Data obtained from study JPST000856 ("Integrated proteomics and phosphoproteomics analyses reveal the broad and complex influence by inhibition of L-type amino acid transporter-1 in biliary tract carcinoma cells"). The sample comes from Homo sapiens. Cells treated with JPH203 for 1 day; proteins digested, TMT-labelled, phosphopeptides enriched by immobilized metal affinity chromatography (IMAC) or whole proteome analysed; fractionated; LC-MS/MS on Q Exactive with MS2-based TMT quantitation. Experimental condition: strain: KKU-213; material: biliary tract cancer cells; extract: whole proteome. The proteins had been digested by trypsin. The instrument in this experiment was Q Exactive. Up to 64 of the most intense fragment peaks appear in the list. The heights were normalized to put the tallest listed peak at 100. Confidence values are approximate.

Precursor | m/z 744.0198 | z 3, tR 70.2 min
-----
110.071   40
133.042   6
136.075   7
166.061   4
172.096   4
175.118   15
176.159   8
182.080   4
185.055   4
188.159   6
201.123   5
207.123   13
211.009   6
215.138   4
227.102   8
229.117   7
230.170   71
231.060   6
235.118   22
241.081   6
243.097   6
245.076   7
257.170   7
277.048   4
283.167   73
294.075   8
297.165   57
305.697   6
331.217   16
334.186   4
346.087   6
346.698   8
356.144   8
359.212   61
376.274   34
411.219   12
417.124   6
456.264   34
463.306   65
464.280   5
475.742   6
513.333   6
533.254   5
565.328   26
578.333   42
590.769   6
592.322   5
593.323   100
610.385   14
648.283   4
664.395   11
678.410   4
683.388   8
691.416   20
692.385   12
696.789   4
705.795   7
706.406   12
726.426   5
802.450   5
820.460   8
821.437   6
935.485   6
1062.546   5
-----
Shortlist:
1) [TMT6plex]-EPHVEEDDDDELDSK[TMT6plex] (99%)
Modified residues: a TMT 6/10/11-plex tag on the N-terminus and a TMT 6/10/11-plex tag on K15
Precursor mass error: +2.2 ppm
Cleavages seen: 14 of 14
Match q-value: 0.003
Measured neutral mass: 2229.038 Da
Assigned peaks: 110.071 immonium H | 201.123 internal-VE-28 | 207.123 internal-PH-28 | 229.117 internal-VE | 230.170 tag ion | 231.060 internal-DD | 235.118 internal-PH | 245.076 internal-ED | 297.165 b3^2+ | 331.217 a1 | 334.186 internal-PHV | 346.087 internal-DDD | 346.698 b4^2+ | 359.212 b1 | 376.274 y1 | 411.219 b5^2+ | 456.264 b2 | 463.306 y2 | 475.742 b6^2+ | 533.254 b7^2+ | 565.328 a3 | 578.333 y3 | 590.769 b8^2+ | 593.323 b3 | 648.283 b9^2+ | 664.395 a4 | 691.416 y4 | 692.385 b4 | 696.789 b10-18^2+ | 705.795 b10^2+ | 802.450 y5-18 | 820.460 y5 | 821.437 b5 | 935.485 y6